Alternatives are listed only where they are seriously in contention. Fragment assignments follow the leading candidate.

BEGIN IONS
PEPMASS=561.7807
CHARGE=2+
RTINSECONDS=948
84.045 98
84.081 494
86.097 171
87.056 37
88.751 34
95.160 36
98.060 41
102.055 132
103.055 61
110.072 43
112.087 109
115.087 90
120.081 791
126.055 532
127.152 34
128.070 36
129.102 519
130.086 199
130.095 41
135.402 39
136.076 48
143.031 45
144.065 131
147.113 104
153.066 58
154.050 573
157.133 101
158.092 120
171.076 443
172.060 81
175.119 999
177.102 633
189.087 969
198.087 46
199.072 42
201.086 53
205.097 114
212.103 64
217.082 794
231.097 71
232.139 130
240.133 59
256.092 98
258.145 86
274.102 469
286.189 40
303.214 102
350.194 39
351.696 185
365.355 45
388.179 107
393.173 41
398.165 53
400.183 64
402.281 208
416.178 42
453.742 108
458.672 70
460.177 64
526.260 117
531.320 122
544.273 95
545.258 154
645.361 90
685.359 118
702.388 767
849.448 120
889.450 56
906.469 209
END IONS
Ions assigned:
84.045,Imm-E-H2O
84.081,Imm-K-NH3
87.056,Imm-N
102.055,Imm-E
112.087,Imm-R-NH3
120.081,Imm-F
158.092,y1-NH3
175.119,y1
177.102,GF-CO internal
189.087,a2
199.072,b2-H2O
205.097,GF internal
217.082,b2
256.092,b3-H2O
274.102,b3
286.189,y2-NH3
303.214,y2
351.696,y6 2+
400.183,GNEV internal
402.281,y3
453.742,y8 2+
460.177,b5-H2O
531.320,y4
645.361,y5
685.359,y6-NH3
702.388,y6
849.448,y7
889.450,y8-NH3
906.469,y8
Proposed peptides:
1. SEGFGNEVKR 0.99
Modifications: none
Molecular formula: C47H75N15O17
Error: +0.3 ppm
Organism: Priestia megaterium
Neutral mass: 1121.547 Da
Order not shown by the fragments: S1-E2

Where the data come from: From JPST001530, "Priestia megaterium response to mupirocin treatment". This one is from Priestia megaterium NBRC 15308 = ATCC 14581. The sample: strain: NBRC 15308 (ATCC 14581). The protease here was trypsin. The instrument used was Q Exactive.